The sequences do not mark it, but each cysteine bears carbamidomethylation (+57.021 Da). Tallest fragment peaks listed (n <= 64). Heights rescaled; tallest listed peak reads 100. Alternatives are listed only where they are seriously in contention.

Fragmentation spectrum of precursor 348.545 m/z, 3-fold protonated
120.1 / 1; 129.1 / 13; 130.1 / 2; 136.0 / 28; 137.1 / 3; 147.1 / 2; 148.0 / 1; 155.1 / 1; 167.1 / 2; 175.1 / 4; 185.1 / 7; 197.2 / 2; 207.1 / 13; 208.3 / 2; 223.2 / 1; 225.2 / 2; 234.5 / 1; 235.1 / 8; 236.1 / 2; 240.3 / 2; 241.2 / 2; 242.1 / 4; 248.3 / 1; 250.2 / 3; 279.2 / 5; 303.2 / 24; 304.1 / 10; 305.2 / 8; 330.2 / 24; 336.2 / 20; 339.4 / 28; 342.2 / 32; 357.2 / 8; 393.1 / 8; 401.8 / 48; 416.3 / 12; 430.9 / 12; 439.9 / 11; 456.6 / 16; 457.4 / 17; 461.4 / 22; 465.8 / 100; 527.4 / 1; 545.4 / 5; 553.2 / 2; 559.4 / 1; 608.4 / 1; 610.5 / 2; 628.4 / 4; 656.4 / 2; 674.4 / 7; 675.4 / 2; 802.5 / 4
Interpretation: LKKEEIQR
Estimated confidence: confident
Could also be: none
Modifications: none | Monoisotopic mass: 1042.6135 Da | Explained intensity: 46% | From protein: Pyridoxal phosphate homeostasis protein (NWMN_1098, A0A0H3K8A7) | Precursor neutral mass: 1042.613 Da | Residues whose order the peaks leave open: none
Ion assignments:
175.1 y1
225.2 b2-17
242.1 b2
250.2 b4(2+)
303.2 y2
342.2 a3
401.8 y6(2+)
416.3 y3
465.8 y7(2+)
545.4 y4
628.4 b5
674.4 y5
675.4 y5 M+1
802.5 y6

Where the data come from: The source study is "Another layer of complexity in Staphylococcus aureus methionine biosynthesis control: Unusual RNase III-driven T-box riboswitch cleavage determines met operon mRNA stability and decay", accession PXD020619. The sample under study is from Staphylococcus aureus subsp. aureus str. Newman. Experimental condition: strain: Newman; material: cells; medium: chemically defined medium without methionine; treatment: methionine addition after methionine deprivation; dose: 10 mM methionine. For digestion, trypsin was used. Fragment m/z values are accurate only to about 0.5.